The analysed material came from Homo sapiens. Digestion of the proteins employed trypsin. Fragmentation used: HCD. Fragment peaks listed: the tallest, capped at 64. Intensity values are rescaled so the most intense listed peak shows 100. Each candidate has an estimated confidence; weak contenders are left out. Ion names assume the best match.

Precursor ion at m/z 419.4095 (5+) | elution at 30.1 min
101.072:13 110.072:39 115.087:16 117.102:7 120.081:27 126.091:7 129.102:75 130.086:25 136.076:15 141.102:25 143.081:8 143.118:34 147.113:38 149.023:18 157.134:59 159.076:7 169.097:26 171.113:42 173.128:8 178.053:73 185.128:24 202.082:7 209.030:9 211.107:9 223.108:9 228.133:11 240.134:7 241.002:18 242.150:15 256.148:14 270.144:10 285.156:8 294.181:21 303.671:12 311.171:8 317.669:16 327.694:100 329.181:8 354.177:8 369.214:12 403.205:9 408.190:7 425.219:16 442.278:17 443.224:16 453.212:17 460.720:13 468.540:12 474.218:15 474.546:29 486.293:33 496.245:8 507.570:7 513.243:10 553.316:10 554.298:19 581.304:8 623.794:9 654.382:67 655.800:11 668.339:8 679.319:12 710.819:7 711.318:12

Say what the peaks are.
y1 = 147.113; y2 = 294.181; y3 = 425.219; y4 = 553.316; y5 = 668.339; y6++ = 403.205; y7++ = 460.720; y10++ = 655.800; y12+++ = 513.243; b2 = 171.113; b3 = 242.150; b4 = 329.181; b5 = 443.224; y1-H2O = 129.102; y1-NH3 = 130.086; y3-NH3 = 408.190; y10-CH4SO++ = 623.794; y11-H2O++ = 710.819; y11-NH3++ = 711.318; b4-H2O = 311.171; a2 = 143.118; imm. Q = 101.072; imm. H = 110.072; imm. F = 120.081

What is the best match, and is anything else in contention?
VAASNIVQM(ox)KDDHDKMFK, firm, 99%

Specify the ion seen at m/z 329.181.
The peak at m/z 329.181 belongs to b4, i.e. the first 4 residues (VAAS), charge 1+.

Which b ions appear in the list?
b2, b3, b4 and b5.

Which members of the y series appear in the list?
y1, y2, y3, y4, y5, y6, y7, y10 and y12.